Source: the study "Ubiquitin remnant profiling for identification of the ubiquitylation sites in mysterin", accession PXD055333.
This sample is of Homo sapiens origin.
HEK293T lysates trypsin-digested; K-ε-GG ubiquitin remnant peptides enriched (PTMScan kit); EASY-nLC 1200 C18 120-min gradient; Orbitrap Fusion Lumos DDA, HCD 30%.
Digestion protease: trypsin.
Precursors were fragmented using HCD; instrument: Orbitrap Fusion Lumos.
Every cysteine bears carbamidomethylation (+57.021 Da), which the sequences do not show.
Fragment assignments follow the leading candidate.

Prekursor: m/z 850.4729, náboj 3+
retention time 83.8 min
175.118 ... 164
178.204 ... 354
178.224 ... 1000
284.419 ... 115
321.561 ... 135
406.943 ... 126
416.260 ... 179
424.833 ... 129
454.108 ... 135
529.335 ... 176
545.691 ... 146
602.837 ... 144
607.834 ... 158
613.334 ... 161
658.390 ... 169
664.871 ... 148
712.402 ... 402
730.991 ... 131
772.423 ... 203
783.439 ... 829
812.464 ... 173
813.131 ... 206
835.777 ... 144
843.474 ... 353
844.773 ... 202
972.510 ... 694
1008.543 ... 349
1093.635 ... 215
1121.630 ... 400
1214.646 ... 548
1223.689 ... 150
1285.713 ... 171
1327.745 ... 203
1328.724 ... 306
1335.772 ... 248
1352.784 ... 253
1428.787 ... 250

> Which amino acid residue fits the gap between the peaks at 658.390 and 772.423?
It works out to 114.033, which fits asparagine (N) (residue mass 114.043).

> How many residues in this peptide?
The peptide has 22 residues.

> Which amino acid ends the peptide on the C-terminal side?
It is arginine (R).

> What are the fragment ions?
- y1 +R, 175.12
- y3 +LQ, 416.26
- y5 +EI, 658.39
- y6 +N, 772.42
- y7 +A, 843.47
- y8 +E, 972.51
- y9 +K[+114.0429], 1214.65
- y9++, 607.83
- y10 +L, 1327.75
- y11 +T, 1428.79
- b5, 613.33
- b6 +V, 712.40
- b7 +A, 783.44
- b10 +PAG, 1008.54
- b11 +I, 1121.63
- b13 +TL, 1335.77
- b12-H2O++, 602.84
- a11, 1093.64

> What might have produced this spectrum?
REDLVVAPAGITLK[+114.0429]EANEILQR
Match confidence: 99%
Alternative assignments: none

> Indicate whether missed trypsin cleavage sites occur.
The count is 1, after R1.

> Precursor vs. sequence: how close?
From the calculated m/z, 850.4730, an error of -0.2 ppm follows.

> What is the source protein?
Inosine-5'-monophosphate dehydrogenase 2 (IMPDH2, P12268), residues 182 to 203.

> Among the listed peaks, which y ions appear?
y1, y3, y5, y6, y7, y8, y9, y10 and y11.